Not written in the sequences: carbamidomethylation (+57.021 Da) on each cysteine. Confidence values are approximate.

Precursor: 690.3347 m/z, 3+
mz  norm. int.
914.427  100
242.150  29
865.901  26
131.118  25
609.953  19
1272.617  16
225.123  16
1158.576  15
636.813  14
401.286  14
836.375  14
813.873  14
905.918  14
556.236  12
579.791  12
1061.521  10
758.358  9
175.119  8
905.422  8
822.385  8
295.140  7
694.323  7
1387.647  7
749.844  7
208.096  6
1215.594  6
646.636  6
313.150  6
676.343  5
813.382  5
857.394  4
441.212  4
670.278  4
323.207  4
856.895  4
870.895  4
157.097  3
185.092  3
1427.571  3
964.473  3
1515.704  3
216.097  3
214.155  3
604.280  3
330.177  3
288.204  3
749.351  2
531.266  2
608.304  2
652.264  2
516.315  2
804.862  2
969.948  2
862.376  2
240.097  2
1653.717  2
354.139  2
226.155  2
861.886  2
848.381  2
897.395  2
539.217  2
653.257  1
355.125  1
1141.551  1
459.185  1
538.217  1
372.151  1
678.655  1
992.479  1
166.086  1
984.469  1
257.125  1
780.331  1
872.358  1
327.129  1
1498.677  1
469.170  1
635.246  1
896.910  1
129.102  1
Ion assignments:
y16++: 914.427
b2: 242.150
y15++: 865.901
y16+++: 609.953
y11: 1272.617
b2-NH3: 225.123
y9: 1158.576
y11++: 636.813
y3: 401.286
y6: 836.375
y14-NH3++: 813.873
y16-NH3++: 905.918
PSQQD internal: 556.236
y9++: 579.791
y8: 1061.521
y13++: 758.358
y1: 175.119
y16-H2O++: 905.422
y14++: 822.385
QPS-H2O internal: 295.140
y12++: 694.323
y12: 1387.647
y13-NH3++: 749.844
y10: 1215.594
QPS internal: 313.150
y5: 676.343
y14-H2O++: 813.382
y15-NH3++: 857.394
QPSQ internal: 441.212
PPK internal: 323.207
y15-H2O++: 856.895
PS-CO internal: 157.097
PS internal: 185.092
y7: 964.473
y13: 1515.704
SQ internal: 216.097
a2: 214.155
y2: 288.204
y13-H2O++: 749.351
y8++: 531.266
y10++: 608.304
y4: 516.315
y17-NH3++: 969.948
PK internal: 226.155
y9-NH3: 1141.551
SQQD internal: 459.185
QQD internal: 372.151
QQ internal: 257.125
DGGP internal: 327.129
y13-NH3: 1498.677
Top candidate: IQPSQQDGGPPKCCDLLR
Confidence: very strong
PTMs: only the fixed ones | Elemental formula: C85H141N27O29S2 | Cleavages seen: 16 of 17 | Observed mass: 2067.982 Da | Residues the ladder does not order: I1-Q2

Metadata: The sample: run type: standard. The spectra were recorded with HCD fragmentation. These are synthetic peptides, not a digest.